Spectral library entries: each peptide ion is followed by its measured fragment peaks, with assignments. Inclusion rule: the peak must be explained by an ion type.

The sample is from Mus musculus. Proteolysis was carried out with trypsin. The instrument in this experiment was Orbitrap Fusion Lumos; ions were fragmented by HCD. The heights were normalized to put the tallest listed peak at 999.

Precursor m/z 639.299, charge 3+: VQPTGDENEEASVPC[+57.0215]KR
-----
    844.8809 ... 999 (y15++)
    560.2971 ... 677 (y4)
    228.1336 ... 332 (b2)
    817.4337 ... 192 (y7)
    211.1071 ... 189 (b2-NH3)
    563.5895 ... 144 (y15+++)
    746.3913 ... 139 (y6)
    836.3724 ... 138 (y15-NH3++)
    796.3539 ... 138 (y14++)
    745.8309 ... 132 (y13++)
    946.4780 ... 121 (y8)
    175.1182 ... 84 (y1)
    835.8755 ... 79 (y15-H2O++)
    371.1559 ... 77 (int PTGD)
    659.3666 ... 70 (y5)
    171.1121 ... 62 (int PT-CO)
    500.1984 ... 61 (int PTGDE)
    1189.5627 ... 57 (y10)
    280.6518 ... 51 (y4++)
    1075.5219 ... 50 (y9)
    199.1069 ... 43 (int PT)
    543.2741 ... 37 (y4-NH3)
    787.3463 ... 36 (y14-H2O++)
    200.1385 ... 34 (a2)
    900.8883 ... 27 (y16-NH3++ isotope)
    258.1445 ... 27 (int ASV)
    614.2411 ... 26 (int PTGDEN)
    929.4583 ... 24 (y8-NH3)
    659.8041 ... 23 (y11++)
    900.3940 ... 20 (y16-NH3++)
-----
Confidence: confident, 99%